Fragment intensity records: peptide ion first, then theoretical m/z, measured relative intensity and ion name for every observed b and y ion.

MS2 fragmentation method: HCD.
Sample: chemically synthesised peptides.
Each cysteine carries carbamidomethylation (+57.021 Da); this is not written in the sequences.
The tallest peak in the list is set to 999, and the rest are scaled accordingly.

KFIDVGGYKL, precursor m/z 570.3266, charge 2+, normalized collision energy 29
[132.102,93] [y1+] [260.197,508] [y2+] [276.171,242] [b2+] [389.255,218] [b3+] [423.260,81] [y3+] [480.282,78] [y4+] [504.282,283] [b4+] [504.779,64] [b9++] [537.303,402] [y5+] [603.350,218] [b5+]
[636.372,456] [y6+] [660.372,51] [b6+] [717.393,227] [b7+] [751.398,567] [y7+] [864.483,927] [y8+] [880.456,965] [b8+] [1008.551,93] [b9+] [1011.551,999] [y9+]

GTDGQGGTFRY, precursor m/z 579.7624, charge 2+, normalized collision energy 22
[159.076,124] [b2+] [182.081,44] [y1+] [274.103,67] [b3+] [331.125,88] [b4+] [338.182,74] [y2+] [414.704,34] [y7++] [443.214,21] [y8++] [459.183,171] [b5+] [485.251,96] [y3+] [489.225,130] [b10++]
[500.728,127] [y9++] [516.205,36] [b6+] [551.252,46] [y10++] [573.226,11] [b7+] [586.298,85] [y4+] [643.320,215] [y5+] [674.274,11] [b8+] [700.341,999] [y6+] [821.342,10] [b9+] [828.400,127] [y7+]
[885.421,222] [y8+] [977.444,24] [b10+] [1000.448,196] [y9+]

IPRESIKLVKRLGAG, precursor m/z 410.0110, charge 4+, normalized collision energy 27
[147.076,4] [y2+] [211.144,2] [b2+] [292.164,1] [b5++] [301.193,3] [y6++] [350.727,8] [y7++] [381.252,6] [y11+++] [388.920,1] [b10+++] [407.269,32] [y8++] [412.753,28] [b7++] [440.954,3] [b11+++]
[469.295,3] [b8++] [471.316,17] [y9++] [473.283,10] [y5+] [476.300,12] [y13+++] [496.288,2] [b4+] [497.656,5] [b13+++] [508.651,999] [y14+++] [518.829,1] [b9++] [521.335,16] [b14+++] [571.374,2] [y11++]
[583.320,24] [b5+] [601.378,27] [y6+] [635.896,2] [y12++] [696.404,4] [b6+] [700.446,26] [y7+] [813.531,15] [y8+] [824.499,3] [b7+] [941.625,1] [y9+]

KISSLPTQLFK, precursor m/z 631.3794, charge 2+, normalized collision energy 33
[147.113,176] [y1+] [242.186,134] [b2+] [294.181,205] [y2+] [329.218,40] [b3+] [407.265,115] [y3+] [416.250,25] [b4+] [428.250,17] [b8++] [529.334,120] [b5+] [535.324,59] [y4+] [636.372,38] [y5+]
[733.424,857] [y6+] [846.508,133] [y7+] [855.493,132] [b8+] [933.540,160] [y8+] [968.578,114] [b9+] [1020.572,999] [y9+] [1115.646,44] [b10+] [1133.656,242] [y10+]

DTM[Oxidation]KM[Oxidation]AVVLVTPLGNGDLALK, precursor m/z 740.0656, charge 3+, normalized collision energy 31
[147.113,89] [y1+] [217.082,12] [b2+] [260.197,53] [y2+] [331.234,41] [y3+] [355.646,30] [b6++] [364.117,15] [b3+] [405.180,208] [b7++] [444.318,94] [y4+] [454.714,368] [b8++] [492.212,25] [b4+]
[499.287,518] [y10++] [511.256,276] [b9++] [549.811,187] [y11++] [560.791,45] [b10++] [611.315,130] [b11++] [616.366,50] [y6+] [710.285,63] [b6+] [730.409,62] [y7+] [787.431,363] [y8+] [809.353,256] [b7+]
[830.426,21] [b16++] [900.515,152] [y9+] [908.422,476] [b8+] [997.568,999] [y10+] [1021.506,276] [b9+] [1098.615,288] [y11+] [1120.574,71] [b10+] [1197.684,82] [y12+] [1221.622,45] [b11+] [1310.768,25] [y13+]

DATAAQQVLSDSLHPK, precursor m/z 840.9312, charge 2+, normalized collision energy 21
[147.113,46] [y1+] [187.071,25] [b2+] [244.166,999] [y2+] [288.119,97] [b3+] [359.156,128] [b4+] [381.224,252] [y3+] [430.193,304] [b5+] [494.309,28] [y4+] [558.252,169] [b6+] [581.341,168] [y5+]
[626.338,99] [y11++] [661.857,185] [y12++] [686.310,264] [b7+] [696.367,132] [y6+] [697.375,268] [y13++] [747.899,312] [y14++] [783.400,643] [y7+] [783.418,643] [y15++] [785.379,406] [b8+] [896.484,661] [y8+]
[898.463,187] [b9+] [985.495,66] [b10+] [995.552,438] [y9+] [1100.522,59] [b11+] [1123.611,346] [y10+] [1187.554,32] [b12+] [1251.669,283] [y11+] [1300.638,21] [b13+] [1322.706,176] [y12+] [1393.743,38] [y13+]
[1437.697,573] [b14+]

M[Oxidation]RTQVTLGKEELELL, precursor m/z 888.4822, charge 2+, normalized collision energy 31
[132.102,82] [y1+] [245.186,179] [y2+] [304.144,96] [b2+] [405.191,77] [b3+] [533.250,131] [b4+] [580.808,317] [b10++] [632.318,676] [b5+] [645.330,570] [b11++] [701.872,510] [b12++] [733.366,421] [b6+]
[766.393,866] [b13++] [822.935,723] [b14++] [846.450,999] [b7+] [903.472,426] [b8+] [930.514,116] [y8+] [1031.567,211] [b9+] [1043.598,52] [y9+] [1144.646,77] [y10+] [1160.609,141] [b10+] [1289.652,144] [b11+]
[1402.736,83] [b12+] [1531.778,42] [b13+]

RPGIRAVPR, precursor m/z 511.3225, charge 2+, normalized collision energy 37
[175.119,205] [y1+] [254.161,47] [b2+] [272.172,95] [y2+] [375.740,48] [b7++] [424.267,135] [b4+] [433.272,999] [y8++] [865.537,233] [y8+]